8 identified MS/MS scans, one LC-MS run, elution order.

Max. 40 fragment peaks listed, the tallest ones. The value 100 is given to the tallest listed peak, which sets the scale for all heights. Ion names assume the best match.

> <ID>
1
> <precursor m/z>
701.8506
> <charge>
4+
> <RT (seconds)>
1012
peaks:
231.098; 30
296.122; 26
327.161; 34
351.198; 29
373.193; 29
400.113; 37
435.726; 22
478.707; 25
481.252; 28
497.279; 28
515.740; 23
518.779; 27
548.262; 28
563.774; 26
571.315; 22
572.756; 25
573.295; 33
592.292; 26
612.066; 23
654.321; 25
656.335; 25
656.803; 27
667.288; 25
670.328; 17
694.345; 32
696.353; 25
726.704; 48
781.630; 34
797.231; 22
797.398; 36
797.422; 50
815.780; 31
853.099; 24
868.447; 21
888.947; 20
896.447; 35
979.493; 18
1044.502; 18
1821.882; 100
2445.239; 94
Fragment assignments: 571.315 (y5), 797.422 (y7), 592.292 (y10++), 1821.882 (y16), 726.704 (y19+++), 2445.239 (y22), 612.066 (y22++++), 231.098 (b2), 518.779 (y9-H2O++), 1044.502 (b19-NH3++)
Assignment: TEEPAVEVKPEEPSVEEKPEEPAVR, probability 0.90
Share of listed intensity explained: 35%; Precursor neutral mass: 2803.373 Da

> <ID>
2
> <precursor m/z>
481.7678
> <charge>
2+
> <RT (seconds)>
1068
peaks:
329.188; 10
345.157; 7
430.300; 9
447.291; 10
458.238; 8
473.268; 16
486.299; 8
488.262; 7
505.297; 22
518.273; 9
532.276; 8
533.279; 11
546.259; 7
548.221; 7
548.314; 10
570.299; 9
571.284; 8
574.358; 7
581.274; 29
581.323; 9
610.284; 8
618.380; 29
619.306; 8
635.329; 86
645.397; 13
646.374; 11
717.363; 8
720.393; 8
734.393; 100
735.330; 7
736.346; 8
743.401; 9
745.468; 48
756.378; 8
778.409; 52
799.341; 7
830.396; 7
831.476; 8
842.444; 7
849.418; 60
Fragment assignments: 505.297 (y5), 618.380 (y6), 778.409 (y7), 345.157 (b3), 458.238 (b4)
Assignment: ALC[Carbamidomethyl]LVTTGK, probability 0.90
Share of listed intensity explained: 17%; Precursor neutral mass: 961.521 Da

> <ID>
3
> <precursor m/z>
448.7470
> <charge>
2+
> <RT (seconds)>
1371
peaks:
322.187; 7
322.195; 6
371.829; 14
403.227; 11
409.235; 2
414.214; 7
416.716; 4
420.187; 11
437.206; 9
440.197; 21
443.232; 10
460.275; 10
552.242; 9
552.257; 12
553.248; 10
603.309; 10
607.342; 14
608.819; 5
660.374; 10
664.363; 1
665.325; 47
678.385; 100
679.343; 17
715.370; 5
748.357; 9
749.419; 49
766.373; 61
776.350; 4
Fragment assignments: 460.275 (y4), 607.342 (y5), 678.385 (y6), 749.419 (y7), 660.374 (y6-H2O)
Assignment: FAAFIAEK, probability 0.98
Share of listed intensity explained: 39%; Precursor neutral mass: 895.479 Da

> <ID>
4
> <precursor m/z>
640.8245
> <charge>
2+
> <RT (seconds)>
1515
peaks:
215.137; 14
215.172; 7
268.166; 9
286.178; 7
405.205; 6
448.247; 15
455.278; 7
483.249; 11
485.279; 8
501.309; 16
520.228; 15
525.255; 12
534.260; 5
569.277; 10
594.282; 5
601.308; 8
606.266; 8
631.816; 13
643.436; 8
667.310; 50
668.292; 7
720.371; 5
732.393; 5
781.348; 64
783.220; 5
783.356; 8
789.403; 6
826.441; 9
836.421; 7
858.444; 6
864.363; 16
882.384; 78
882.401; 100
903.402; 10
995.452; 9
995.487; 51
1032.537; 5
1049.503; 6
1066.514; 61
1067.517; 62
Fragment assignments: 405.205 (y3), 520.228 (y4), 667.310 (y5), 781.348 (y6), 882.401 (y7), 995.487 (y8), 1066.514 (y9), 215.137 (b2), 286.178 (b3), 1049.503 (y9-NH3), 525.255 (y9-NH3++), 268.166 (b3-H2O), 858.444 (b8-H2O), 631.816 (precursor-H2O++), 1067.517 (y9 isotope)
Assignment: TIALTNFDTER, probability 0.99
Share of listed intensity explained: 63%; Precursor neutral mass: 1279.634 Da

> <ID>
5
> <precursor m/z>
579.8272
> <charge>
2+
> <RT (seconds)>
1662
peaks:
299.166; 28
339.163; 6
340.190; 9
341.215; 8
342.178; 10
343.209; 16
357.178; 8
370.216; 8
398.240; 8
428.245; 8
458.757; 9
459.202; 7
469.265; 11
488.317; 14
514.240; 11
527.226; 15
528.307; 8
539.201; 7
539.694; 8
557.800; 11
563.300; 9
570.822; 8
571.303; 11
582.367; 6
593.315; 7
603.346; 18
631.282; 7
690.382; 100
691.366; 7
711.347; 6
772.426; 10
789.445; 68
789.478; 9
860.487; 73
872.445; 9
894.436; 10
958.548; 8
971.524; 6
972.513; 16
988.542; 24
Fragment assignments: 488.317 (y4), 603.346 (y5), 690.382 (y6), 789.445 (y7), 860.487 (y8), 988.542 (y9), 299.166 (b3), 772.426 (y7-NH3), 971.524 (y9-NH3), 570.822 (precursor-H2O++), 571.303 (precursor-NH3++)
Assignment: GLQAVSDSLLR, probability 0.99
Share of listed intensity explained: 58%; Precursor neutral mass: 1157.640 Da

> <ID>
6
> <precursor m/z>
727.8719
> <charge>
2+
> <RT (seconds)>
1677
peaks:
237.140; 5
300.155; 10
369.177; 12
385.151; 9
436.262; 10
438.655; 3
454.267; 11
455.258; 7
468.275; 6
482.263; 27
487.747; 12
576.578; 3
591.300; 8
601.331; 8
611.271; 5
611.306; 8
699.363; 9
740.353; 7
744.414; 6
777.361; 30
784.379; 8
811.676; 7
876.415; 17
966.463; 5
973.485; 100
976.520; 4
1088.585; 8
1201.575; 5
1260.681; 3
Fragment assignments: 591.300 (y5), 777.361 (y7), 973.485 (y9), 699.363 (y13++), 369.177 (b4), 482.263 (b5), 454.267 (a5), 300.155 (GEL internal), 611.306 (PVGELD internal)
Assignment: GPVDIPVGELDESK, probability 0.99
Share of listed intensity explained: 61%; Precursor neutral mass: 1453.729 Da

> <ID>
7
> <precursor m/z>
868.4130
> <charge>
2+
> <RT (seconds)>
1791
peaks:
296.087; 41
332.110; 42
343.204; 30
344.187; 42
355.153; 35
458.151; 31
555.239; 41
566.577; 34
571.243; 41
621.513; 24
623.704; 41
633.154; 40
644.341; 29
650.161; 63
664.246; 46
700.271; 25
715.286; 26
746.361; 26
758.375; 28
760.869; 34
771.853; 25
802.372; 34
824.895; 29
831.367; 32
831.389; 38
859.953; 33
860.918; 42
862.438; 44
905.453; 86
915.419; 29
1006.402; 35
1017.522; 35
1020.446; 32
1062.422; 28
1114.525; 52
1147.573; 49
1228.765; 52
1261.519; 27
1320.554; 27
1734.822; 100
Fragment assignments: 343.204 (y3), 644.341 (y6), 758.375 (y7), 905.453 (y8), 1147.573 (y10), 332.110 (b3), 831.367 (b8), 458.151 (b5-H2O), 571.243 (b6-H2O), 700.271 (b7-H2O)
Assignment: ESDGSLEIFNSDVPAR, probability 0.90
Share of listed intensity explained: 25%; Precursor neutral mass: 1734.811 Da

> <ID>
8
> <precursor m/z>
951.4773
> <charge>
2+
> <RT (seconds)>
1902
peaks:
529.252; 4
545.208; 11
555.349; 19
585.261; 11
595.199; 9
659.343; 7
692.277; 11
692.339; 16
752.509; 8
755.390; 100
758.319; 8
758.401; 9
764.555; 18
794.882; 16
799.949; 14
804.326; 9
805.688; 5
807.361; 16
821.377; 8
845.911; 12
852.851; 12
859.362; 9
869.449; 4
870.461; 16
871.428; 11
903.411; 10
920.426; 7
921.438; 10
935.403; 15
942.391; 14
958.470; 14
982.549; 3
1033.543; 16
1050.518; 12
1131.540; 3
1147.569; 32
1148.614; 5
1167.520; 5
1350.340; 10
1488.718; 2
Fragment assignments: 755.390 (y7), 869.449 (y8), 1488.718 (y13), 529.252 (b5), 807.361 (b7), 920.426 (b8), 1147.569 (b10), 903.411 (b8-NH3)
Assignment: VLSNDYDLLNPPADVEK, probability 0.90
Share of listed intensity explained: 34%; Precursor neutral mass: 1900.940 Da

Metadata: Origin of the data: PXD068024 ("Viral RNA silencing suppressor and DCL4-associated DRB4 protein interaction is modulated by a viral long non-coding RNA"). Organism: Nicotiana benthamiana. Experimental condition: material: leaf; treatment: TurboID-EYFP-p14 (bait); extract: streptavidin enrichment of biotinylated proteins; dose: 200 µM biotin; time: 40 h post-infiltration plus 6 h biotin; method: timsTOF Pro 2, DDA. The proteins underwent trypsin digestion.